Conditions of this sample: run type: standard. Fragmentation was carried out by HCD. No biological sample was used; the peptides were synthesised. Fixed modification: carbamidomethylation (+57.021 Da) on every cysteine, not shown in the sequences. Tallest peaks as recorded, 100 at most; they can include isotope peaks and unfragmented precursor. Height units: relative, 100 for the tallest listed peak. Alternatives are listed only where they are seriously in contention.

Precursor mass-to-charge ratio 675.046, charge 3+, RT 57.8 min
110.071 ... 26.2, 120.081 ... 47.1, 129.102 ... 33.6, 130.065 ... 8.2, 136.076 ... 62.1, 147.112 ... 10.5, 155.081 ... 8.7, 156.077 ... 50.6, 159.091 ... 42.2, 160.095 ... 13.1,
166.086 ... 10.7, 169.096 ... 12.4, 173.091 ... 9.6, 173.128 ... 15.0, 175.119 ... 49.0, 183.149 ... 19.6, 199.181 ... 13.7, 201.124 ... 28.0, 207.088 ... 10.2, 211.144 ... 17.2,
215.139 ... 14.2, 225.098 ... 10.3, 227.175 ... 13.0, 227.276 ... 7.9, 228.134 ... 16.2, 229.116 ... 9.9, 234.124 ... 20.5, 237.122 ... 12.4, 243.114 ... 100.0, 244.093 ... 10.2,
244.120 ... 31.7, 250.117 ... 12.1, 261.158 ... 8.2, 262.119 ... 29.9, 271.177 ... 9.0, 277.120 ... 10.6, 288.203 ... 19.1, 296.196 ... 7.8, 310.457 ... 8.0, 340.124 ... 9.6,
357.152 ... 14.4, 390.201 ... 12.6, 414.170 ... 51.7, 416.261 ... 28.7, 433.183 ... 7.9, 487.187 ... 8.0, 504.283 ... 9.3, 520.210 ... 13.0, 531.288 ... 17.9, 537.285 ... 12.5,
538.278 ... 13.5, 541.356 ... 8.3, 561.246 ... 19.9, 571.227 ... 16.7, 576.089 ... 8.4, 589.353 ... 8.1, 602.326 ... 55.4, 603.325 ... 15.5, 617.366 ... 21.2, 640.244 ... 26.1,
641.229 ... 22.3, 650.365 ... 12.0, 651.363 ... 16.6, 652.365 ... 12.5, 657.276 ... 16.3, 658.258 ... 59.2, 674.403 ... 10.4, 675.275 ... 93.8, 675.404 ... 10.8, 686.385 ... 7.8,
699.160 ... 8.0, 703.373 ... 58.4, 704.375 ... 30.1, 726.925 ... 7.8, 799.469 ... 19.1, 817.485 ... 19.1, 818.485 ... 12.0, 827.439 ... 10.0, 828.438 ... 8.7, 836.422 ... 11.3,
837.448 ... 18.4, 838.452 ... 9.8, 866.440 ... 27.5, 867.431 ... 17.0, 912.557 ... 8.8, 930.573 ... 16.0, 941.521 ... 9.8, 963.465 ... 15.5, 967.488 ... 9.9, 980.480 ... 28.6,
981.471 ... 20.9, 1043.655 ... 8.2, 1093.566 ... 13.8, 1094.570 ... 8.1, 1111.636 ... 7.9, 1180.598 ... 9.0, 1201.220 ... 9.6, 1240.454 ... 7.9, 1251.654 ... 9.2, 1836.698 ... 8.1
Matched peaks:
120.081 imm(F)
136.076 imm(Y)
175.119 y1
211.144 b2-NH3
271.177 y2-NH3
288.203 y2
390.201 int. FEL
416.261 y3
504.283 b4
531.288 y4
538.278 y9-H2O^2
602.326 y5
603.325 y5 isotope
617.366 b5
703.373 y6
704.375 y6 isotope
799.469 b7-H2O
817.485 b7
818.485 b7 isotope
866.440 y7
912.557 b8-H2O
930.573 b8
963.465 y8-NH3
980.480 y8
1043.655 b9
1093.566 y9
1094.570 y9 isotope
Peptide: KVFELISLLNYTADQIR
Estimated confidence: secure, 99%
Mods: none | Elemental formula: C93H151N23O27 | Calculated mass: 2022.1150 Da | Share of listed intensity explained: 33% | Backbone bonds with an ion: 12 of 16 | Observed mass: 2022.116 Da